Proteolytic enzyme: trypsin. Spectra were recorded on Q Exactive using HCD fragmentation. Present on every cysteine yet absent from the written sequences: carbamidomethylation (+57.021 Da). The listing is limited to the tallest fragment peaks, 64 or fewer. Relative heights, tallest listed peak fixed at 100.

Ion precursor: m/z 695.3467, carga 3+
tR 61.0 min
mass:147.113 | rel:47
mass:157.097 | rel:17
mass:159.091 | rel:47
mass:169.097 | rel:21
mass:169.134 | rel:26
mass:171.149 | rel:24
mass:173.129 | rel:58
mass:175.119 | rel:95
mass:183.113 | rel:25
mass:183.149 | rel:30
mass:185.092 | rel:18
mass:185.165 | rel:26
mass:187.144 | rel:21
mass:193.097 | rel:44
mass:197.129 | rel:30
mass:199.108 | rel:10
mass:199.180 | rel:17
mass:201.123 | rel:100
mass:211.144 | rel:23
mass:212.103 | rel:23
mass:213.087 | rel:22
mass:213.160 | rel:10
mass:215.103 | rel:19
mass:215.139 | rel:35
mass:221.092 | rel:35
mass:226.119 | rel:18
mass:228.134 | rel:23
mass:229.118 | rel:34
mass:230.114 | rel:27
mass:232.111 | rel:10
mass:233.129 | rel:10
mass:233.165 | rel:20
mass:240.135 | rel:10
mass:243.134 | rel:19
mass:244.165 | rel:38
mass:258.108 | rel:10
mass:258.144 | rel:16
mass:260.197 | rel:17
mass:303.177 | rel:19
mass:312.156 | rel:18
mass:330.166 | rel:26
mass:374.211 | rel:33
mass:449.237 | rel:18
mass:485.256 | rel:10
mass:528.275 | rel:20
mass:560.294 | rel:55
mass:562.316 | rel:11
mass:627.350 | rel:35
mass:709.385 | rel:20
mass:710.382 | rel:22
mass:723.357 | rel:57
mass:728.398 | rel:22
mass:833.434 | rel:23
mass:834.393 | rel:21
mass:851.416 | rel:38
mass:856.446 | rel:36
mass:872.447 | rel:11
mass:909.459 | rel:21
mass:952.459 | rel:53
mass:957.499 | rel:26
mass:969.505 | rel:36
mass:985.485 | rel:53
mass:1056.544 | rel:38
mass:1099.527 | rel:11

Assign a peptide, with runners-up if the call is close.
1. IREEVTQEFTQYWAQR (confident)

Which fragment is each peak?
[(175.119, "y1+"), (303.177, "y2+"), (374.211, "y3+"), (560.294, "y4+"), (723.357, "y5+"), (851.416, "y6+"), (952.459, "y7+"), (1099.527, "y8+"), (528.275, "b4+"), (627.350, "b5+"), (728.398, "b6+"), (856.446, "b7+"), (985.485, "b8+"), (834.393, "y6-NH3+"), (710.382, "b6-H2O+"), (957.499, "a8+"), (312.156, "int EVT-H2O"), (330.166, "int EVT"), (159.091, "immonium W")]